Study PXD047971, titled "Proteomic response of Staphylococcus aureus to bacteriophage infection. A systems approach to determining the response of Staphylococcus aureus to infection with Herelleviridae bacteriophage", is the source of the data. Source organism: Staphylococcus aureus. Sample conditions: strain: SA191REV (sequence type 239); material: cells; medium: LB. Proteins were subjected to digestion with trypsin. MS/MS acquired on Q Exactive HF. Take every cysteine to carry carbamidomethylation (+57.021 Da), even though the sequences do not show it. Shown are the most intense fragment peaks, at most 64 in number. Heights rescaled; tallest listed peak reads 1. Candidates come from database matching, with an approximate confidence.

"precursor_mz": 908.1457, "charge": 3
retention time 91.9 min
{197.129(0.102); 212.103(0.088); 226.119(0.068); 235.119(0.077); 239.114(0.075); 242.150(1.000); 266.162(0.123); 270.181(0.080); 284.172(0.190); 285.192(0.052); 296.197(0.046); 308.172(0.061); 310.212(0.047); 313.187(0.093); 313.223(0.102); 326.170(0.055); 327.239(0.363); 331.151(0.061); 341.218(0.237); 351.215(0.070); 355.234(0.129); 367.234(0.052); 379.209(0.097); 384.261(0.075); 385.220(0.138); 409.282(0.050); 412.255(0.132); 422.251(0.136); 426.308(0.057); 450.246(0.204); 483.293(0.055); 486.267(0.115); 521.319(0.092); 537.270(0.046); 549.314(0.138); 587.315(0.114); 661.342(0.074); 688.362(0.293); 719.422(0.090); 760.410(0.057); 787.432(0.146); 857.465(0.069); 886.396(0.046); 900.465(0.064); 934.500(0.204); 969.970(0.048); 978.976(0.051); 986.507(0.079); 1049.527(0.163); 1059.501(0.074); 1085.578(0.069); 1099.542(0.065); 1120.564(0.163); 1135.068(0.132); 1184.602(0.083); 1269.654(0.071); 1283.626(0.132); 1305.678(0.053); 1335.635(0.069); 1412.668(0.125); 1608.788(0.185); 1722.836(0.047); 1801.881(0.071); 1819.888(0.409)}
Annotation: 284.172: y(2) +HK, 385.220: y(3) +T, 486.267: y(4) +T, 587.315: y(5) +T, 688.362: y(6) +T, 787.432: y(7) +V, 934.500: y(8) +F, 1049.527: y(9) +D, 1120.564: y(10) +A, 1283.626: y(11) +Y, 1412.668: y(12) +E, 1608.788: y(14) +PV, 1722.836: y(15) +N, 1819.888: y(16) +P, 978.976: y(17)++ +H, 1099.542: y(20)++ +AGL, 1135.068: y(21)++ +A, 1184.602: y(22)++ +V, 1269.654: y(24)++ +GL, 242.150: b(3) +IAG, 355.234: b(4) +L, 266.162: y(2)-H2O, 1801.881: y(16)-H2O, 969.970: y(17)-H2O++, 549.314: b(12)-NH3++, 327.239: a(4), 197.129: PV internal, 212.103: PN internal, 235.119: HP internal, 239.114: TH internal, 270.181: GLV internal, 308.172: GLH internal, 313.187: AAGL internal, 326.170: PVE internal, 341.218: AGLV internal, 379.209: AGLH internal, 537.270: PNPVE internal
Interpretation: IAGLVAAGLHPNPVEYADFVTTTTHK
Confidence: 0.99
Calculated monoisotopic mass: 2721.4126 Da
Precursor mass error: +1.0 ppm
Share of listed intensity explained: 74%
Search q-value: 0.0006
Protein match: Serine hydroxymethyltransferase (glyA, P66803)
Position in protein: 201-226
Taxon: Staphylococcus aureus
Observed mass: 2721.415 Da